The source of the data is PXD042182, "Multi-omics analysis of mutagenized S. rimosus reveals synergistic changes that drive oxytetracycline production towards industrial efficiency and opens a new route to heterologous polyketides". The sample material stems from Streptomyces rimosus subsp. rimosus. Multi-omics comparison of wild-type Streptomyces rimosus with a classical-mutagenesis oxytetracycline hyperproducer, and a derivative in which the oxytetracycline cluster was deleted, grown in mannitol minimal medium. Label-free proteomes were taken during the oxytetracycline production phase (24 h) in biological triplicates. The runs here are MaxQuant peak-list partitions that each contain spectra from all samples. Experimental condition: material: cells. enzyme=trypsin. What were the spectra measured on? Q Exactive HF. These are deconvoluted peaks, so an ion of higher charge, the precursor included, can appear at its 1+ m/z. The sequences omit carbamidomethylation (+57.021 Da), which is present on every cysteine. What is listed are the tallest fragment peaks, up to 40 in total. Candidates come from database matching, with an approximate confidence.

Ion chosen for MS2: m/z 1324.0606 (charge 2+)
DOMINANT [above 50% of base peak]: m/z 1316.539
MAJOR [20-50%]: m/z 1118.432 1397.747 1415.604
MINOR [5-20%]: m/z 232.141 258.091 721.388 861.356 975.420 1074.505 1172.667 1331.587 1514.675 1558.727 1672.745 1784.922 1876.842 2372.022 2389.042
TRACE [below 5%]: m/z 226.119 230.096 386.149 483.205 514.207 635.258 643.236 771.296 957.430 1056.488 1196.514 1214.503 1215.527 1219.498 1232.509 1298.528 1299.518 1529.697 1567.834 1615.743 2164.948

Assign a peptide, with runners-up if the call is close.
PCPQCQGFGTVVPTPCPECAGDGR (near certain, 99%)

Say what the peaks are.
1316.539 = y12, 1415.604 = y13, 1118.432 = y10, 1672.745 = y16, 1876.842 = y18, 232.141 = y2, 1331.587 = b12, 258.091 = b2, 861.356 = y8, 2372.022 = y22-H2O, 1514.675 = y14, 514.207 = internal PQCQ, 1232.509 = b11, 1214.503 = b11-H2O, 226.119 = internal PQ, 1219.498 = y11, 386.149 = internal CPQ, 771.296 = b6, 635.258 = y6, 1529.697 = b14, 230.096 = a2, 643.236 = b5, 2164.948 = y20, 1299.518 = y12-NH3, 1298.528 = y12-H2O, 1615.743 = y15, 483.205 = b4

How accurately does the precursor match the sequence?
Referenced to the computed m/z of 1324.0615, the error is -0.6 ppm.